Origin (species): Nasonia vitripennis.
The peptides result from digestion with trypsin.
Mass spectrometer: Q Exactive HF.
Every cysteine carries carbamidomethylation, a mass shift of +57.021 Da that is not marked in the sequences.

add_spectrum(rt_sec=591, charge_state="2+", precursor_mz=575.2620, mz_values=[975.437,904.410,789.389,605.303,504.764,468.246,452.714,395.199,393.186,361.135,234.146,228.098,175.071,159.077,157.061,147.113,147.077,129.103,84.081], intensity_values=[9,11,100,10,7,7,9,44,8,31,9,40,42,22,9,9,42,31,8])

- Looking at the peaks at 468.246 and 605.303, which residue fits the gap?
  The separation is 137.057, consistent with histidine (H) at residue mass 137.059.

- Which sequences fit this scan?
  #1 SSADPSHAYSK | very high, 99%

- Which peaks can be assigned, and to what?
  [(84.08, "imm. K-NH3"), (129.10, "y1-H2O+"), (147.08, "a2+"), (147.11, "y1+"), (157.06, "b2-H2O+"), (159.08, "int. SA"), (175.07, "b2+"), (228.10, "b3-H2O+"), (234.15, "y2+"), (361.14, "b4+"), (393.19, "int. PSHA"), (395.20, "y7++"), (452.71, "y8++"), (468.25, "y4+"), (605.30, "y5+"), (789.39, "y7+"), (904.41, "y8+"), (975.44, "y9+")]

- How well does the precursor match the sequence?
  The theoretical m/z is 575.2622, which gives an error of -0.3 ppm.